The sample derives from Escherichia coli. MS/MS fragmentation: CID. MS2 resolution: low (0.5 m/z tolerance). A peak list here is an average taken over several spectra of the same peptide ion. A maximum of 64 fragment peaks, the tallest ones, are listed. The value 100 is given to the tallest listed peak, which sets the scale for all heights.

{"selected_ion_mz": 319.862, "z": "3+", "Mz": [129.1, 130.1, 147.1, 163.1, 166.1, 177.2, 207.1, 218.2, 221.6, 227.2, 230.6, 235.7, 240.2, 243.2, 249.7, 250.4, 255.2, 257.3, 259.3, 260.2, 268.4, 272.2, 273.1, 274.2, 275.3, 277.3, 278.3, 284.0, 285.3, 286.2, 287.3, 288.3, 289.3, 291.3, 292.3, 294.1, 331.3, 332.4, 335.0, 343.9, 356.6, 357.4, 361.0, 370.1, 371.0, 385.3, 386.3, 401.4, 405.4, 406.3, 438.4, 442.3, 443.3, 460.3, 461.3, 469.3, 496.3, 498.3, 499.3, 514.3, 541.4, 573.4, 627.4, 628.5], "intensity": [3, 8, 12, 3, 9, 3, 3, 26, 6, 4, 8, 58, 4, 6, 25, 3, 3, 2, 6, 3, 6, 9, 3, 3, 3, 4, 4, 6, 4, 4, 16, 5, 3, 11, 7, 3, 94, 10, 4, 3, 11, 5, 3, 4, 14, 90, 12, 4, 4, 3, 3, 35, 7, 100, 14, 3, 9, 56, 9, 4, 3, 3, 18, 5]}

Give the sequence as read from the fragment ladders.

The uncharged mass of the precursor at m/z 319.862 (3+) is 956.564 Da.

y series from the C-terminal end, starting value H2O + H+ (19.018):
y1 147.1: +128.1 = K/Q
y2 218.2: +71.1 = A
y3 331.3: +113.1 = L/I
y4 460.3: +129.0 = E
y5 573.4: +113.1 = L/I
Last y ion to MH+: 384.2 = a gap, not read here

The b series is read from the N-terminus and starts from a proton (1.007):
b2 272.2: +271.2 = a gap that fits D + R (order open)
b3 385.3: +113.1 = L/I
b4 498.3: +113.0 = L/I
b5 627.4: +129.1 = E
End of the b ladder to MH+ - H2O: 312.2 = tentatively R + R

The steps fix (271.2 Da)LLELA(K/Q), where a mass stands for residues that they leave open. L = Leu or Ile.

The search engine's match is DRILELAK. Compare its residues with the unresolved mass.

DR weighs 271.128, for the gap of 271.2.
Peptide mass: 956.565 Da (calculated).

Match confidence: 0.99
Annotated peaks: y1-NH3 130.1; y1 147.1; y3^2 166.1; y2 218.2; b4^2 249.7; b2-NH3 255.2; b2 272.2; y5^2 287.3; y3 331.3; b6^2 371.0; b3 385.3; b3 13C 386.3; y4 460.3; y4 13C 461.3; b4 498.3; b4 13C 499.3; y5 573.4; b5 627.4; b5 13C 628.5